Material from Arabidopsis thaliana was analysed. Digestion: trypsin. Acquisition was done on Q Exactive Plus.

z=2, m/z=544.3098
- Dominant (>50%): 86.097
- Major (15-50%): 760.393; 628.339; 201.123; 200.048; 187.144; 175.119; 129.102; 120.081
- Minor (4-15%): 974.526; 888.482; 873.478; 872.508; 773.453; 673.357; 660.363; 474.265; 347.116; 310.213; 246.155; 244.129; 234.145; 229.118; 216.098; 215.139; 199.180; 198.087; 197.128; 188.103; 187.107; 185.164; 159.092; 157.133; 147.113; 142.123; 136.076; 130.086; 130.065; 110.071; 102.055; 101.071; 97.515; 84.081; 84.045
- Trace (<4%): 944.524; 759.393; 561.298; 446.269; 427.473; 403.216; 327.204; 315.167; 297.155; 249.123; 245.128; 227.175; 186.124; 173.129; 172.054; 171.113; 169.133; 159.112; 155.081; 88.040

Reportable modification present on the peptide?
Modifications to report: none.

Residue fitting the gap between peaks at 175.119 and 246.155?
A gap of 71.036 fits alanine (A), residue mass 71.037.

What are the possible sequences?
LTLSQAIDAR (99%)

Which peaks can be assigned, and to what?
| m/z | ion |
|---|---|
| 175.12 | y1 +R |
| 246.16 | y2 +A |
| 474.27 | y4 +ID |
| 673.36 | y6 +QA |
| 760.39 | y7 +S |
| 873.48 | y8 +L |
| 974.53 | y9 +T |
| 215.14 | b2 +LT |
| 197.13 | b2-H2O |
| 310.21 | b3-H2O |
| 187.14 | a2 |
| 84.05 | immonium Q-NH3 |
| 86.10 | immonium L/I |
| 88.04 | immonium D |
| 101.07 | immonium Q |